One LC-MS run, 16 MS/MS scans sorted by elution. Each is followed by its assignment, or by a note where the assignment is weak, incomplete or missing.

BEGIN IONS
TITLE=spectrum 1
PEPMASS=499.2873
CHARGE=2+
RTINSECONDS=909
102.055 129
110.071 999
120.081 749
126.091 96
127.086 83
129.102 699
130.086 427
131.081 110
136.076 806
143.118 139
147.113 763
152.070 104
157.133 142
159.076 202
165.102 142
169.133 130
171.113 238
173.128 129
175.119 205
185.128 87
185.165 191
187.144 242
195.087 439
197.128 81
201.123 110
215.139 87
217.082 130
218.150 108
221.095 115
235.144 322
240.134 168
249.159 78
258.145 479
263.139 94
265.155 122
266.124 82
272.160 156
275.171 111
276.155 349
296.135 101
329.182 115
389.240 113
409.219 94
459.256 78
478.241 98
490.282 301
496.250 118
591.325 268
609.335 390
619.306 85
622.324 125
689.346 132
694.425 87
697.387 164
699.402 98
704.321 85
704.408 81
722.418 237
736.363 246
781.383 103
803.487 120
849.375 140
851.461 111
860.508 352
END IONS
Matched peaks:
102.055 imm(E)
110.071 imm(H)
129.102 y1-H2O
130.086 y1-NH3
131.081 int(GT-CO)
147.113 y1
159.076 int(GT)
173.128 int(IS-CO)
187.144 int(TI-CO)
195.087 b2
197.128 int(TI-H2O)
201.123 int(IS)
215.139 int(TI)
258.145 y2-H2O
272.160 int(GTI)
276.155 y2
296.135 b3
389.240 y3
409.219 b4
478.241 b5-H2O
490.282 p-H2O 2+
496.250 b5
591.325 b6-H2O
609.335 b6
694.425 a7
704.408 b7-H2O
722.418 b7
803.487 y7
851.461 b8
860.508 y8
Call: HGTISLIEK (prob. 0.99)
Backbone bonds with an ion: 8 of 8

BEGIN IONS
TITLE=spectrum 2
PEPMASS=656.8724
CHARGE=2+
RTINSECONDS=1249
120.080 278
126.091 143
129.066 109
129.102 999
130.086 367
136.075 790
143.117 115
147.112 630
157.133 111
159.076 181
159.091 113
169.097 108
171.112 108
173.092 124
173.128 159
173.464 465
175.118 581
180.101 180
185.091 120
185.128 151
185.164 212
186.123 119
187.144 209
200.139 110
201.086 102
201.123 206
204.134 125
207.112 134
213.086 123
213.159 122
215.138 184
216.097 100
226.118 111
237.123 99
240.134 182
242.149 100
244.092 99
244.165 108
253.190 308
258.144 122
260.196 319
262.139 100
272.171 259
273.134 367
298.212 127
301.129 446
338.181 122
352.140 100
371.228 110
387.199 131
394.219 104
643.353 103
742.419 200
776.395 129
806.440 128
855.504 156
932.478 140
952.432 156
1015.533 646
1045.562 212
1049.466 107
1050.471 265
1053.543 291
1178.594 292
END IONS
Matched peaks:
120.080 imm(F)
129.102 y1-H2O
130.086 y1-NH3
147.112 y1
169.097 b2-NH3
186.123 b2
240.134 b3-NH3
260.196 y2
371.228 y3-H2O
394.219 b4
806.440 y7
1053.543 b10
Call: KGAHIGNFVEIK (prob. 0.90)
Backbone bonds with an ion: 5 of 11

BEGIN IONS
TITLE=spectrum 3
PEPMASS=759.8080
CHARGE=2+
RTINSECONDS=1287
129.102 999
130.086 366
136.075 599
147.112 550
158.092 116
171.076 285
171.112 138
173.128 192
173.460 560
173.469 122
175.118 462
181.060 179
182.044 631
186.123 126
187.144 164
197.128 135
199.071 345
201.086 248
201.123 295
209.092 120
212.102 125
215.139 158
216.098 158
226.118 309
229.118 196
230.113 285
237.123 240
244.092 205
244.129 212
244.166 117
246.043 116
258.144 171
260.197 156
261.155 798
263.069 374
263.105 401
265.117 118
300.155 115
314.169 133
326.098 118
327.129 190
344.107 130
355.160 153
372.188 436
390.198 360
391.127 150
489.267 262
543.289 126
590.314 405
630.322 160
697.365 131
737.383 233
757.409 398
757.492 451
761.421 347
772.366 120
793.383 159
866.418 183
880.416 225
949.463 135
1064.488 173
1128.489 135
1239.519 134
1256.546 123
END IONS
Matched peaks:
129.102 y1-H2O
130.086 y1-NH3
147.112 y1
199.071 b2-CH4SO
244.129 y2-NH3
261.155 y2
263.069 b2
327.129 b3-CH4SO
372.188 y3-H2O
390.198 y3
391.127 b3
489.267 y4
590.314 y5
737.383 y6
866.418 y7
949.463 y8-CH4SO
1064.488 y9-CH4SO
1128.489 y9
1239.519 y10-NH3
1256.546 y10
Call: DM(ox)QDM(ox)EFTVENK (prob. 0.99)
Backbone bonds with an ion: 9 of 11

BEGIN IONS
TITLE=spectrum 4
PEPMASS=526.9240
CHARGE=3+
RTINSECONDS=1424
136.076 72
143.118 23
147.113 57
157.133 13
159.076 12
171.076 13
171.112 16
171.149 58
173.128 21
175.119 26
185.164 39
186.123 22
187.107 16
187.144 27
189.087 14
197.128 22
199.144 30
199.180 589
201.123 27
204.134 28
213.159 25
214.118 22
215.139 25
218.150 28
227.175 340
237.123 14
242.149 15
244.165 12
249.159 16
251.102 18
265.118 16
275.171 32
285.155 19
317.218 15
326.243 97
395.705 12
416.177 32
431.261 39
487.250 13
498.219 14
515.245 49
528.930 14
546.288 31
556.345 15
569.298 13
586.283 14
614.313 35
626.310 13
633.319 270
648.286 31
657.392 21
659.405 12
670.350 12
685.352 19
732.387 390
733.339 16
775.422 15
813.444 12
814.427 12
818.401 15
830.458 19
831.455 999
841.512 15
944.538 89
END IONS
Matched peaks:
143.118 a2
147.113 y1
171.112 b2
186.123 y2-H2O
187.107 y2-NH3
204.134 y2
275.171 y3
586.283 b10-H2O 2+
648.286 y6
733.339 y13 2+
818.401 b7
Call: IGIHEMHIEEDAGK (prob. 0.90)
Backbone bonds with an ion: 7 of 13

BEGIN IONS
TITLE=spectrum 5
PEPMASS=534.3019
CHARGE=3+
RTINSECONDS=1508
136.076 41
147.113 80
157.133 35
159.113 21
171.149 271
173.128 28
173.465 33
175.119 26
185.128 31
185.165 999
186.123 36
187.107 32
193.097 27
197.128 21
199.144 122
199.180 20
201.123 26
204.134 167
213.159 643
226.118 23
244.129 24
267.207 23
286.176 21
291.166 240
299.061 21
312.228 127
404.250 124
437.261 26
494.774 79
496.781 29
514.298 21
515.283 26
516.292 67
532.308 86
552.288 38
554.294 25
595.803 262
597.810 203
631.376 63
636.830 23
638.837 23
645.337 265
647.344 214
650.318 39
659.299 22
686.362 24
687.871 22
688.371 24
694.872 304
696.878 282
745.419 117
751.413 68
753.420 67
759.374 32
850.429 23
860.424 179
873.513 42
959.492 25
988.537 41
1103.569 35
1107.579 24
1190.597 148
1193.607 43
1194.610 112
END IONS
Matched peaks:
147.113 y1
171.149 int(VV-CO)
173.128 int(LS-CO)
185.165 a2
186.123 y2-H2O
187.107 y2-NH3
199.144 int(VV)
201.123 int(LS)
204.134 y2
213.159 b2
244.129 int(DK)
286.176 int(VVS)
291.166 y3
312.228 b3
404.250 y4
437.261 y8 2+
494.774 y9 2+
514.298 y5-H2O
515.283 y5-NH3
532.308 y5
552.288 y10 2+
595.803 y11 2+
631.376 y6
636.830 y12-NH3 2+
645.337 y12 2+
686.362 y13-NH3 2+
694.872 y13 2+
745.419 y7
751.413 y14 2+
873.513 y8
988.537 y9
1103.569 y10
1190.597 y11
Call: VLVVSDDKNVQLSGK (prob. 0.99)
Backbone bonds with an ion: 14 of 14

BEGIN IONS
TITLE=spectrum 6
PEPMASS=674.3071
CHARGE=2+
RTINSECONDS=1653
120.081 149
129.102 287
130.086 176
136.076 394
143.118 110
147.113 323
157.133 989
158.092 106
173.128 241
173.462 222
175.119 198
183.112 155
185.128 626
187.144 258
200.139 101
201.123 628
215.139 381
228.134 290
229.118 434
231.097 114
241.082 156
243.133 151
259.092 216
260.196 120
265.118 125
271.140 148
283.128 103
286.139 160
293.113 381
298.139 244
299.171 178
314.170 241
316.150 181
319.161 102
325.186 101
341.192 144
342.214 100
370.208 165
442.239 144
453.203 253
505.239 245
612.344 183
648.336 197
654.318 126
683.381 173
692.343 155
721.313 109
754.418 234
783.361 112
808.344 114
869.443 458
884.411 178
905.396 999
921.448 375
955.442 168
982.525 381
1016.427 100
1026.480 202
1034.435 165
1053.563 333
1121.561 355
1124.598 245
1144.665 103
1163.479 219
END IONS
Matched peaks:
129.102 y1-H2O
130.086 y1-NH3
147.113 y1
157.133 a2
185.128 b2
286.139 int(PTS)
314.170 b3
319.161 y3
505.239 y4
721.313 y6
1016.427 y9-H2O
1034.435 y9
1163.479 y10
Call: ALEDPTSEWGDK (prob. 0.99)
Backbone bonds with an ion: 6 of 11

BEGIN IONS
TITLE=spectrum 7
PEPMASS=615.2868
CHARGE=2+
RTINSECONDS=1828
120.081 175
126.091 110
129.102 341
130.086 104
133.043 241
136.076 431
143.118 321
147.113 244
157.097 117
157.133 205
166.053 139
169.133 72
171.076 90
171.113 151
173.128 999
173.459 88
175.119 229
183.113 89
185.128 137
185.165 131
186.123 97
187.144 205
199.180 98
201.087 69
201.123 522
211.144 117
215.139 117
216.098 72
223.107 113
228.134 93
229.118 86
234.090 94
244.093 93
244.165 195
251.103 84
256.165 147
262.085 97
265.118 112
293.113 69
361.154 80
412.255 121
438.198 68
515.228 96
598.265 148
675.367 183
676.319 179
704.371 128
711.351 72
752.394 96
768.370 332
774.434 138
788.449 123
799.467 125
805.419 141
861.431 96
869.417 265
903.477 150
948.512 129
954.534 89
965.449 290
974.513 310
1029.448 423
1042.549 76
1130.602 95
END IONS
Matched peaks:
120.081 imm(F)
133.043 imm(C(cam))
173.128 a2
175.119 y1
183.113 b2-H2O
201.123 b2
361.154 b3
515.228 y8 2+
598.265 y4
704.371 y6-CH4SO
711.351 y5
768.370 y6
805.419 y7-CH4SO
869.417 y7
965.449 y8-CH4SO
1029.448 y8
Call: TVC(cam)TGIEM(ox)FR (prob. 0.99)
Backbone bonds with an ion: 6 of 9

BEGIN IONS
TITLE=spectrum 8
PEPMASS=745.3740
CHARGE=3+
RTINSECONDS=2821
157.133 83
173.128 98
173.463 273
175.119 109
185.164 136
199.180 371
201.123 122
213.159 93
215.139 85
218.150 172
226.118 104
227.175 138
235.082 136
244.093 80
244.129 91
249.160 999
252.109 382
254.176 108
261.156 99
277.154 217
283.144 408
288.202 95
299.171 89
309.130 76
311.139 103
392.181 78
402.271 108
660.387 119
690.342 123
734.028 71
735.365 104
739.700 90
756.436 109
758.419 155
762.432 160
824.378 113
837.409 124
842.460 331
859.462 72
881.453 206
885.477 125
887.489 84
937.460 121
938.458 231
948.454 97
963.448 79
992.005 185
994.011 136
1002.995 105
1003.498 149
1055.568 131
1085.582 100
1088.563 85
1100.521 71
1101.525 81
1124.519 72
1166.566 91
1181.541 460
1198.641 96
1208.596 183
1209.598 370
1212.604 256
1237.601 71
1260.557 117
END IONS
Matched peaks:
201.123 y2-NH3
218.150 y2
235.082 b2-NH3
252.109 b2
309.130 b3
402.271 y4
739.700 p-NH3 3+
842.460 y8
992.005 y19 2+
1085.582 y10
Call: NHGYSVSGFSIDKPEVDALAK (prob. 0.90)
Backbone bonds with an ion: 6 of 20

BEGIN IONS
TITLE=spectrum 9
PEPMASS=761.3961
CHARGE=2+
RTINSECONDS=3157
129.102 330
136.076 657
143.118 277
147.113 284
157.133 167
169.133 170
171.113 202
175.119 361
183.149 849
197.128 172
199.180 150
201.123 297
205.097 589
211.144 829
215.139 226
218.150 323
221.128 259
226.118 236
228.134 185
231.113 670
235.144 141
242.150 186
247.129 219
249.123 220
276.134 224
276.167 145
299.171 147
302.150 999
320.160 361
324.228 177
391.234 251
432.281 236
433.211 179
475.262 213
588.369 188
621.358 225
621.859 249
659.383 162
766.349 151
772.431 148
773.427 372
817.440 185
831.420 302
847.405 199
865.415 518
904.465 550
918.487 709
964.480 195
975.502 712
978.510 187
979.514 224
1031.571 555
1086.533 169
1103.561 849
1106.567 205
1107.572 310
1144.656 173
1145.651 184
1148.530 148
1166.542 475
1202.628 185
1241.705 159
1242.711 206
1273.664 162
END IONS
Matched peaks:
175.119 y1
221.128 a2
231.113 b2-H2O
249.123 b2
276.167 y2
299.171 int(AVQ)
302.150 b3-H2O
320.160 b3
475.262 y4
659.383 y6
773.427 y7
904.465 y8
975.502 y9
1086.533 y10-NH3
1103.561 y10
1202.628 y11
1273.664 y12
Call: FTAVQAMNAIQATR (prob. 0.99)
Backbone bonds with an ion: 10 of 13

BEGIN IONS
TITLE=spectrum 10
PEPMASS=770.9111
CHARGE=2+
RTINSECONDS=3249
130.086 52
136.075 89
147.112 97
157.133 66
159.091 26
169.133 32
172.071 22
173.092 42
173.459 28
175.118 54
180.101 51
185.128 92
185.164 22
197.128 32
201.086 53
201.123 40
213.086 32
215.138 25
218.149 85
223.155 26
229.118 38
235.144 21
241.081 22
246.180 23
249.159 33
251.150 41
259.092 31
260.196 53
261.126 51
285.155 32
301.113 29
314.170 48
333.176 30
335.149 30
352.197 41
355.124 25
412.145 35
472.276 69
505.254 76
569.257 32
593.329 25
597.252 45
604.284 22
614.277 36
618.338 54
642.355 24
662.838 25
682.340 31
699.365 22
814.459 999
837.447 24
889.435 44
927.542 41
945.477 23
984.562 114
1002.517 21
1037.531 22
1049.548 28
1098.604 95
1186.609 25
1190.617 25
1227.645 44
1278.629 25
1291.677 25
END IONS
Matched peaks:
157.133 a2
169.133 int(PV-CO)
172.071 int(NG)
173.092 int(AE-CO)
175.118 y1
185.128 b2
197.128 int(PV)
201.086 int(AE)
241.081 int(EE-H2O)
259.092 int(EE)
285.155 int(NGI)
301.113 int(ENG)
314.170 b3
335.149 y2
505.254 y4
597.252 b6-NH3
614.277 b6
618.338 y5
814.459 y7
927.542 y8
984.562 y9
1098.604 y10
1227.645 y11
Call: LAEENGIPVLGIC(cam)R (prob. 0.99)
Backbone bonds with an ion: 10 of 13

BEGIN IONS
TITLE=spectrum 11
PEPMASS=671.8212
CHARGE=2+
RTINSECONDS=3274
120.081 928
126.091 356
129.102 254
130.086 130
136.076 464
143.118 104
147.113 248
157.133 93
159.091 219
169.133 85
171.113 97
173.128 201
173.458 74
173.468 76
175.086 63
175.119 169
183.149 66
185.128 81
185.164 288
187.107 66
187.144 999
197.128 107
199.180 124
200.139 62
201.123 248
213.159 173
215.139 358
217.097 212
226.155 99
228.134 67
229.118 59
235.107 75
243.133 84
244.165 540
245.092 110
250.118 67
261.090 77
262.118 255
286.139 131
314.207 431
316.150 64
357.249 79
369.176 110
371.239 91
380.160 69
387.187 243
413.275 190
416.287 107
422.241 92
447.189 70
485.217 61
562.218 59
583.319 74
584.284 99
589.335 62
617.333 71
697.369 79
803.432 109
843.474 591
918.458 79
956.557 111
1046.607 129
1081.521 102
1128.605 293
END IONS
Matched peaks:
120.081 imm(F)
129.102 y1-H2O
130.086 y1-NH3
136.076 imm(Y)
147.113 y1
226.155 y2-H2O
244.165 y2
245.092 b2-NH3
262.118 b2
357.249 y3
447.189 int(SVME)
617.333 y5
803.432 y7
918.458 y8
1081.521 y9
Call: FNYDSVMEIPK (prob. 0.99)
Backbone bonds with an ion: 7 of 10

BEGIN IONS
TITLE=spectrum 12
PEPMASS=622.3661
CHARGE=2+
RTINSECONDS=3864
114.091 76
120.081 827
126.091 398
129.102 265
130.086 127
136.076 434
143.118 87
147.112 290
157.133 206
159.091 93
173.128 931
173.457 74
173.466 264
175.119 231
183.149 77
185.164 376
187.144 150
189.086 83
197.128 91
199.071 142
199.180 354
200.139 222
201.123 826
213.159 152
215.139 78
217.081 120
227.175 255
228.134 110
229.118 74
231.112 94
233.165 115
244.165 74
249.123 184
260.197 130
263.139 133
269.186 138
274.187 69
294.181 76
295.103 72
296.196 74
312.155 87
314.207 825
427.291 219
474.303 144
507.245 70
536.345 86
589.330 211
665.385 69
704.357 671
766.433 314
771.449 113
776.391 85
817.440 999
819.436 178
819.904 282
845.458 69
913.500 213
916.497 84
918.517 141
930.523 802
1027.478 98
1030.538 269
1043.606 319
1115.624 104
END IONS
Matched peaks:
173.128 a2
175.119 y1
185.164 int(IV-CO)
199.180 int(LL-CO)
201.123 b2
213.159 int(IV)
227.175 int(LL)
229.118 int(ID)
274.187 y2
296.196 b3-H2O
314.207 b3
427.291 b4
474.303 y4
589.330 y5
704.357 y6
817.440 y7
913.500 y8-NH3
930.523 y8
1043.606 y9
Call: SLLLIDDSIVR (prob. 0.99)
Backbone bonds with an ion: 8 of 10

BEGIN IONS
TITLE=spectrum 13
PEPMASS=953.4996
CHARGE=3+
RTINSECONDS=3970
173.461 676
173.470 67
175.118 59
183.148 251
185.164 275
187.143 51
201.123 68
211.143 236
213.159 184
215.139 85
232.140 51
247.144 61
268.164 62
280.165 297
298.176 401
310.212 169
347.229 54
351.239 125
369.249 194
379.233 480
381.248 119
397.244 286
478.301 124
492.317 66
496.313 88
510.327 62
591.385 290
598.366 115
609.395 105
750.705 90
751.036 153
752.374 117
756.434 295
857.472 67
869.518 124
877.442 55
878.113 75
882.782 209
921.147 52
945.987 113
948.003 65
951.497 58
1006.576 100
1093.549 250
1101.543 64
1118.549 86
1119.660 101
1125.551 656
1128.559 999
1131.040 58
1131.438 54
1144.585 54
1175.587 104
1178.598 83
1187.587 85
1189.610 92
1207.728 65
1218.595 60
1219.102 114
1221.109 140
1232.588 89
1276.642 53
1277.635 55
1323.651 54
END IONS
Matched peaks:
175.118 y1
185.164 a2
213.159 b2
232.140 y2
268.164 int(PAV)
280.165 int(PLS-H2O)
298.176 int(PLS)
310.212 b3
397.244 int(PLSV)
492.317 b5-H2O
510.327 b5
591.385 b6-H2O
598.366 y6
609.395 b6
756.434 y8
869.518 y9
882.782 y25 3+
945.987 y18 2+
1006.576 y10
1093.549 y21-CH4SO 2+
1119.660 y11
1125.551 y21 2+
1218.595 y23 2+
1219.102 y23 2+ 13C
Call: VLPLSVPM(ox)DGEYGLHDIHIGTPAVVGR (prob. 0.50); VLPLSVPM(ox)DGEYGLHDLHIGTPAVVGR (prob. 0.50)
Mass alone cannot separate the I and L versions.

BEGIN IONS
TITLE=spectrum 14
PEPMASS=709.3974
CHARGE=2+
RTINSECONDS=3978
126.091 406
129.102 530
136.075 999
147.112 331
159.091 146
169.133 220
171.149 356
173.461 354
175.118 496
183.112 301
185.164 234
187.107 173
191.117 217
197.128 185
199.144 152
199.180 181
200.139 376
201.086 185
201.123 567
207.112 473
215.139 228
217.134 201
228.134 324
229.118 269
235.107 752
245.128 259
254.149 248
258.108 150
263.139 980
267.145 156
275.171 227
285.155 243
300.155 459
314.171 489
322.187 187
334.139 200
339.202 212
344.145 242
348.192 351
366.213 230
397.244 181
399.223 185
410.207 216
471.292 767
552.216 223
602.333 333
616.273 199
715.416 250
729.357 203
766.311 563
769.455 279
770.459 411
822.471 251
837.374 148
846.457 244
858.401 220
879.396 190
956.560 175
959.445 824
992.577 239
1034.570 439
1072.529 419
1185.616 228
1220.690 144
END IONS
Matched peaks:
129.102 y1-H2O
147.112 y1
200.139 a2
228.134 b2
267.145 b3-H2O
285.155 b3
366.213 b4-H2O
1034.570 y9
Call: QVGVPSIVVFMNK (prob. 0.90)
Backbone bonds with an ion: 4 of 12

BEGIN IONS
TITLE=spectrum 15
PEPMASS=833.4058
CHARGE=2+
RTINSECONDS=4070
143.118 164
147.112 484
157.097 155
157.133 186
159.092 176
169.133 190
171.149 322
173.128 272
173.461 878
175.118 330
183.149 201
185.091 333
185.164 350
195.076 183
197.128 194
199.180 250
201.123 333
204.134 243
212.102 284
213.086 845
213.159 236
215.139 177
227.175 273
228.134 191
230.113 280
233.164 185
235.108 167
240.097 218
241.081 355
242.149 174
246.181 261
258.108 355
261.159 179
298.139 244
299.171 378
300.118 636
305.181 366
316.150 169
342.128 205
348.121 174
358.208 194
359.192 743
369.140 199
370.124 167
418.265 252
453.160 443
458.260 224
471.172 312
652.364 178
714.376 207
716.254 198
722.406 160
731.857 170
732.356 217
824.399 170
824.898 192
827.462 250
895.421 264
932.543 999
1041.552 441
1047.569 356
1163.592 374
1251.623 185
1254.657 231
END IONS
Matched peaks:
147.112 y1
230.113 a2
240.097 b2-H2O
241.081 b2-NH3
246.181 y2
258.108 b2
348.121 int(TMD)
369.140 b3-H2O
370.124 b3-NH3
458.260 y8-NH3 2+
471.172 b4-NH3
716.254 b6-H2O
722.406 y6
824.399 p-H2O 2+
824.898 p-H2O 2+ 13C
932.543 y8
1047.569 y9
Call: QEETMDPIFDTIVK (prob. 0.90)
Backbone bonds with an ion: 6 of 13
Probable second peptide in the scan: VAQINVVDLPEALER/2 at m/z 833.46, with y1 175.118, b3 299.171, y6 714.376, y7 827.462, y9 1041.552, y11 1254.657

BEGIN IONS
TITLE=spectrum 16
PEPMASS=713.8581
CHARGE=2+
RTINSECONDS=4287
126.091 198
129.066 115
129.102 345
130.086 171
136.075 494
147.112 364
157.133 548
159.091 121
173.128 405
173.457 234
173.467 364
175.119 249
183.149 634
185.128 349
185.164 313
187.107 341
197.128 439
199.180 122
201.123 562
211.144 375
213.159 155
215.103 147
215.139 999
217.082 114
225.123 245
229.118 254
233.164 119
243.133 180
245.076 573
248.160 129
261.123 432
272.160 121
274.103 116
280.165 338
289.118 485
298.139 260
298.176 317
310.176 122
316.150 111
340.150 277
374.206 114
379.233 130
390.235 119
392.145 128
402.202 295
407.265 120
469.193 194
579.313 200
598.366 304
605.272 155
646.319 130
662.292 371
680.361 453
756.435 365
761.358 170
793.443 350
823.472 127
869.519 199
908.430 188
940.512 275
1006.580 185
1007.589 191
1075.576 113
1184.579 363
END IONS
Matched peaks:
129.102 y1-H2O
130.086 y1-NH3
147.112 y1
215.139 a2
225.123 b2-H2O
243.133 b2
272.160 int(LTG)
274.103 int(TGD)
340.150 b3-H2O
390.235 y3-NH3
392.145 int(DEF)
407.265 y3
469.193 b4-H2O
579.313 y5
680.361 y6
793.443 y7
940.512 y8
1184.579 y10
Call: EIDEFLTGDFIK (prob. 0.99)
Backbone bonds with an ion: 7 of 11

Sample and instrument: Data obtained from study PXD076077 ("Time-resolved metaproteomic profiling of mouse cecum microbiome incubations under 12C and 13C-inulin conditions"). Protein cleavage by trypsin. MS/MS on Orbitrap Fusion, fragmentation by HCD.